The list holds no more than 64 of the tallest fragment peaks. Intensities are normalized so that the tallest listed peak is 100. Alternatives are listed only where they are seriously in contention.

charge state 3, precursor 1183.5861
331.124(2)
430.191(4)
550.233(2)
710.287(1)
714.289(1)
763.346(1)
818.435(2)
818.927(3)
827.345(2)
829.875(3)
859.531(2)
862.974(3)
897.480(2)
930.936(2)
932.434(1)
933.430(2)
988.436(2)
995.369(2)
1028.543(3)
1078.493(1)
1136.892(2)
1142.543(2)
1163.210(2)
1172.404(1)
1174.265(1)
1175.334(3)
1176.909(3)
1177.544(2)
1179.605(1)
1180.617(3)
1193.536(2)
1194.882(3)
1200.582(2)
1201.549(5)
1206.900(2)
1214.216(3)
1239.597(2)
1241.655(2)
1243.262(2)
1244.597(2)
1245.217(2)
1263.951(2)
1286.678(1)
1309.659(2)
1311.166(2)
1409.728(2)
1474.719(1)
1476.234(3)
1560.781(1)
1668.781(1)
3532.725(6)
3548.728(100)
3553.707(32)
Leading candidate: TNDVTAESLFNTEAYVASPSTTYGGNEELVLKK, 90%
Mods: none
Molecular formula: C155H242N38O57
Precursor mass error: +4.5 ppm
Intensity explained: 49%
Ions assigned: b3 = 331.12, b4 = 430.19, b7-NH3 = 714.29, y15 2+ = 818.44, y17 2+ = 897.48, y19 2+ = 1028.54, b10 = 1078.49, y24 2+ = 1309.66, y26 2+ = 1409.73, precursor = 3548.73

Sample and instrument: This one is from Flavobacterium johnsoniae. Recorded for this sample: medium: CYE medium. Digestion: trypsin. Run on timsTOF Pro.